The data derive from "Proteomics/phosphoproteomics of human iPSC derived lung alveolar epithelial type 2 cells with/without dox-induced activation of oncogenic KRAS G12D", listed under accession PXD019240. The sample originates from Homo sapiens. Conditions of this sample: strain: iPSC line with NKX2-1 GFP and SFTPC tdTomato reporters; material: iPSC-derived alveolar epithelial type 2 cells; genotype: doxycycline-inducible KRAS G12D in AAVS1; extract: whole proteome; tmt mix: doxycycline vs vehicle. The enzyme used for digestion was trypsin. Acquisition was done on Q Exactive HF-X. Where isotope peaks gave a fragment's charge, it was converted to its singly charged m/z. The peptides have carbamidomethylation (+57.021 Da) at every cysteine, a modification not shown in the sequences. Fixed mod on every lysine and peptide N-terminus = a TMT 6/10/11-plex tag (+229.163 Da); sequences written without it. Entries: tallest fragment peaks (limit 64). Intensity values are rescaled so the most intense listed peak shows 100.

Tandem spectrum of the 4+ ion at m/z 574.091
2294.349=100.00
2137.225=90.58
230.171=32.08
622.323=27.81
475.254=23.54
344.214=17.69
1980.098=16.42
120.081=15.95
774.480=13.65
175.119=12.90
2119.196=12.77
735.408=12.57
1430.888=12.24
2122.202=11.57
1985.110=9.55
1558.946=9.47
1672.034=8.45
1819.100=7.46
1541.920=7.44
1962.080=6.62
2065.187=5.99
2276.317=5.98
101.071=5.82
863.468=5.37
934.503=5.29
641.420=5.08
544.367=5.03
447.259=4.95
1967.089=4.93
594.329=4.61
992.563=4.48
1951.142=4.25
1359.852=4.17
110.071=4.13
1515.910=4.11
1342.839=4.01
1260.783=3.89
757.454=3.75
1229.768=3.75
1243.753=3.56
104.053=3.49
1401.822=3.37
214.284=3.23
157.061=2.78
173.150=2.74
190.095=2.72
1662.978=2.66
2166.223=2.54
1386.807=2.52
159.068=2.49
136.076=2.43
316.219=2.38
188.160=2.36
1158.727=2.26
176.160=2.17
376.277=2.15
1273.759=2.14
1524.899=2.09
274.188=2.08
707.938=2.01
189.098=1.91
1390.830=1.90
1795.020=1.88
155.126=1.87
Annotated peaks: y1 +R = 175.12; y4 +NQK = 774.48; y6 +KE = 1260.78; y7 +V = 1359.85; y8 +A = 1430.89; y9 +Q = 1558.95; y10 +L = 1672.03; y11 +F = 1819.10; b1 +N = 344.21; b2 +M = 475.25; b3 +F = 622.32; b4 +L = 735.41; b5 +Q = 863.47; b6 +A = 934.50; b8 +VK = 1390.83; y4-NH3 = 757.45; y6-NH3 = 1243.75; y9-NH3 = 1541.92; a1 = 316.22; a2 = 447.26; a3 = 594.33; Q immonium = 101.07; M immonium = 104.05; F immonium = 120.08; whole tag = 230.17
Sequences that fit:
1. NMFLQAVKENQKR (confidence 99%)
Mods: only the fixed ones
Chemical formula: C93[13C]12H176N25[15N]3O26S
Calculated monoisotopic mass: 2292.3345 Da
Backbone bonds with an ion: 10 of 12
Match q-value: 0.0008
Protein match: Protein diaphanous homolog 1 (DIAPH1, O60610)
Neutral mass: 2292.335 Da
Order not fixed by the main ion series: N10-K12